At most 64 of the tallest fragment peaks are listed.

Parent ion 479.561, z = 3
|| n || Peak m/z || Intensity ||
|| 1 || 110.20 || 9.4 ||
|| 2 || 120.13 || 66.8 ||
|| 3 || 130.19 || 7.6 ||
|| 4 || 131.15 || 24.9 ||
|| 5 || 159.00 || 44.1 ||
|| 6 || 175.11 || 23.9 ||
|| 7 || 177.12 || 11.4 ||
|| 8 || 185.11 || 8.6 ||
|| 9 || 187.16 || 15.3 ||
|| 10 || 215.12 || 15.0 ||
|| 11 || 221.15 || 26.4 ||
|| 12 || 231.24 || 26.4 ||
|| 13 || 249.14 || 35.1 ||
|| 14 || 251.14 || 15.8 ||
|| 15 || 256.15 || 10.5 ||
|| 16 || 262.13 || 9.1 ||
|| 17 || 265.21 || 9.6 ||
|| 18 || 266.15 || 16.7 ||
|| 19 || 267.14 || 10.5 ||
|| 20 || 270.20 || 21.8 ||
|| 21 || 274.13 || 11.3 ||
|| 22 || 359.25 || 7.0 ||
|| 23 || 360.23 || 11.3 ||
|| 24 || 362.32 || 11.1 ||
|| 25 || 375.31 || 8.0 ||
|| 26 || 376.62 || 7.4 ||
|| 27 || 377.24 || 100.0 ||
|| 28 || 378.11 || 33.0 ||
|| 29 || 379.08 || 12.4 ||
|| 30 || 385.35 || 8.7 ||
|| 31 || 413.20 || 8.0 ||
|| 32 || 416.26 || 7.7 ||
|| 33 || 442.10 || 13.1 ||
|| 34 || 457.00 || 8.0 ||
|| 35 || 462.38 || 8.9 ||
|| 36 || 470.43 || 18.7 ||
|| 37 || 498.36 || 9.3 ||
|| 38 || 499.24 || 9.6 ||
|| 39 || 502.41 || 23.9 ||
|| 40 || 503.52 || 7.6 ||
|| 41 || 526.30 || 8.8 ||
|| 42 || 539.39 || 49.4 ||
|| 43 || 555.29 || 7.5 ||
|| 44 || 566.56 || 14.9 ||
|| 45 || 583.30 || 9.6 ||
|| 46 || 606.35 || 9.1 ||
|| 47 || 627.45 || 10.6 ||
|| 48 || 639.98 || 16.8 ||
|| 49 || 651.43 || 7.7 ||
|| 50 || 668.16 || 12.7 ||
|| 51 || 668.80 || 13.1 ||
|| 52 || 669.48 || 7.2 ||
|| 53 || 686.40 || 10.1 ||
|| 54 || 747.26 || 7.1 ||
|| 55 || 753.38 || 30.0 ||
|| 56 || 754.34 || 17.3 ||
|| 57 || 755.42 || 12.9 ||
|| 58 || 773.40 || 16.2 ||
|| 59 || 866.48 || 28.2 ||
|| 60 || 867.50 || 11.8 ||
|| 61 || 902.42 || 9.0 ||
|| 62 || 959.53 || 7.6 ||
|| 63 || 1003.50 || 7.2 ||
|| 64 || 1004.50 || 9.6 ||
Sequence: TGFGAHLFNDW[Oxidation]R
Chance of being right: 75%
Other candidates: nothing close
Observed mass: 1435.661 Da
Identified fragments: 110.20 H immonium, 120.13 F immonium, 131.15 a2, 159.00 b2, 175.11 y1, 359.25 y2-H2O, 360.23 y2-NH3, 377.24 y2, 378.11 y2+i, 502.41 y7^2, 566.56 y9^2, 606.35 y4, 639.98 y10^2, 753.38 y5, 754.34 y5+i, 866.48 y6, 867.50 y6+i, 1003.50 y7

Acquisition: Peptides were generated by digestion with trypsin. Recorded with HCD fragmentation (instrument: Orbitrap Fusion). Low-resolution MS/MS; allow 0.5 m/z on fragment masses.